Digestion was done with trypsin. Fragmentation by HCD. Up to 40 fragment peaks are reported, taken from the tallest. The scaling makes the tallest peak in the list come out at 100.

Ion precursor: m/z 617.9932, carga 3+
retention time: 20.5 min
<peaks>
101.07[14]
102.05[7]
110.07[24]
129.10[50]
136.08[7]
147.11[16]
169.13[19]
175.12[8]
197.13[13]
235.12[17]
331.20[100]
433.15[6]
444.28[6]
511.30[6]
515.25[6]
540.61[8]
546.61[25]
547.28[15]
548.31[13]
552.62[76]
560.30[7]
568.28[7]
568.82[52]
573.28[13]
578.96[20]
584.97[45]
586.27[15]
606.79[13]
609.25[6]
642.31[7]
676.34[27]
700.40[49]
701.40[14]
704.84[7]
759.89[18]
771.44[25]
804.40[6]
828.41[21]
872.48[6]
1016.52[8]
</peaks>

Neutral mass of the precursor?
Taking the proton mass 1.00728 off the m/z and then multiplying by 3 gives 1850.958 Da.

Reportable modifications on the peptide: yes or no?
No.

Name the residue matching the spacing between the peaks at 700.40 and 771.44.
Peak-to-peak difference 71.04; matches alanine (A), residue mass 71.04.

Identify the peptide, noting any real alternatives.
VPHSGKTEGSTAGAQIPSK (confidence 0.99)

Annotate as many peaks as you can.
147.11: y1 +K, 331.20: y3 +PS, 444.28: y4 +I, 700.40: y7 +GAQ, 771.44: y8 +A, 872.48: y9 +T, 1016.52: y11 +GS, 573.28: y12(2+) +E, 759.89: y16(2+), 828.41: y17(2+) +H, 552.62: y17(3+), 584.97: y18(3+) +P, 197.13: b2 +VP, 704.84: b15(2+), 129.10: y1-H2O, 169.13: a2, 235.12: PH internal, 101.07: Q immonium, 102.05: E immonium, 110.07: H immonium